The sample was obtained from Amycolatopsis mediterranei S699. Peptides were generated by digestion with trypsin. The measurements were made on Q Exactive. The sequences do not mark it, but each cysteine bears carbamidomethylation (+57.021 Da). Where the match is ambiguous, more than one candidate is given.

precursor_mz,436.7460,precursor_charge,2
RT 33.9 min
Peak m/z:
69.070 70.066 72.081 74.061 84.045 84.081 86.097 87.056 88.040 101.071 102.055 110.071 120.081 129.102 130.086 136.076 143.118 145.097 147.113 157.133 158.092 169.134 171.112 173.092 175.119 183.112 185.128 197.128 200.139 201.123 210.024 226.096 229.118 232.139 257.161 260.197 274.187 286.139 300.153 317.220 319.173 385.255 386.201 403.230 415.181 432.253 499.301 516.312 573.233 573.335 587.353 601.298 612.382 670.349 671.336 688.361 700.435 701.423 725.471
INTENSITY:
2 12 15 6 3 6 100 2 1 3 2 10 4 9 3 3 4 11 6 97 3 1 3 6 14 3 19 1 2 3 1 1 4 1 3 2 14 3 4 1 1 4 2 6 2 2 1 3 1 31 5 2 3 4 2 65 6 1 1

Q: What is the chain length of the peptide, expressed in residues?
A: It contains 8 residues.

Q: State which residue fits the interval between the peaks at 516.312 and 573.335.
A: The match is glycine (G): gap 57.023, residue mass 57.021.

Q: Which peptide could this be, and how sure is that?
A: {"AIDGLEVR": "99%"}

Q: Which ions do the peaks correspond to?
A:
175.12  y_1
274.19  y_2
403.23  y_3
516.31  y_4
573.34  y_5
688.36  y_6
185.13  b_2
300.15  b_3
158.09  y_1-NH3
257.16  y_2-NH3
386.20  y_3-NH3
670.35  y_6-H2O
671.34  y_6-NH3
157.13  a_2
143.12  int(GL-CO)
171.11  int(GL)
201.12  int(ID-CO)
229.12  int(ID)
286.14  int(IDG)
415.18  int(DGLE)
72.08  immonium V
84.05  immonium E-H2O
86.10  immonium L/I
88.04  immonium D
102.06  immonium E

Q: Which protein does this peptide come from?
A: Peptide chain release factor 2 (prfB, A0A9R0U6L9), residues 99 to 106.

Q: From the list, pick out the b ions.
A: b2 and b3.